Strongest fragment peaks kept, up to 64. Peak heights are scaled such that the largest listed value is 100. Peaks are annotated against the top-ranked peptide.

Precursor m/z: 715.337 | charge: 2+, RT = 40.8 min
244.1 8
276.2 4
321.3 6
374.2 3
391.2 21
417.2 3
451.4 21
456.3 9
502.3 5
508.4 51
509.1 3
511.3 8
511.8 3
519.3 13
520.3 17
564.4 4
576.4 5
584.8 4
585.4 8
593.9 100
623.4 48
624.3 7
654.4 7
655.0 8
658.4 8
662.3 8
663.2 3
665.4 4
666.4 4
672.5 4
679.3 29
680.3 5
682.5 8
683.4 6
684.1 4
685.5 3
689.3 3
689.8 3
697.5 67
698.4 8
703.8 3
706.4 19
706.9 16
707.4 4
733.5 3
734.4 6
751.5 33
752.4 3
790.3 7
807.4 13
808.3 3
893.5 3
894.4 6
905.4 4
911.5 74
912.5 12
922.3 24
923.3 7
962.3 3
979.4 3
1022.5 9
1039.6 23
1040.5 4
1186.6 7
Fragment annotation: y1 +K[TMTpro] 451.4, y2 +G 508.4, y3 +D 623.4, y4 +Q 751.5, y5 +C[Carbamidomethyl] 911.5, y5++ 456.3, y6 +Q 1039.6, y6++ 520.3, y7 +F 1186.6, y7++ 593.9, y8++ +E 658.4, b2 +NE 244.1, b3 +F 391.2, b4 +Q 519.3, b5 +C[Carbamidomethyl] 679.3, b6 +Q 807.4, b7 +D 922.3, b8 +G 979.4, y4-H2O 733.5, y4-NH3 734.4, y5-H2O 893.5, y6-NH3 1022.5, b3-NH3 374.2, b4-NH3 502.3, b5-NH3 662.3, b6-NH3 790.3, b7-NH3 905.4, b8-NH3 962.3, prec-H2O++ 706.4, y3 M+1 624.3, b5-NH3 M+1 663.2, b5 M+1 680.3, y4 M+1 752.4, b6 M+1 808.3, y5 M+1 912.5, b7 M+1 923.3, y6 M+1 1040.5
Putative peptide: NEFQC[Carbamidomethyl]QDGK[TMTpro] (confidence 0.99)
Molecular formula: C53[13C]7H93N15[15N]2O21S | Explained intensity: 75%

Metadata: Derived from Homo sapiens. Sample details: material: cultured cells; extract: OOPS interface (RNA-bound proteins); mixed conditions: mesothelioma patient-derived cell lines 7T, 8T, 13T and healthy primary control cells. Proteolytic enzyme: trypsin. Fragmentation: CID; instrument: Orbitrap Fusion Lumos. Fragments were measured at unit resolution, so match them within 0.5 m/z.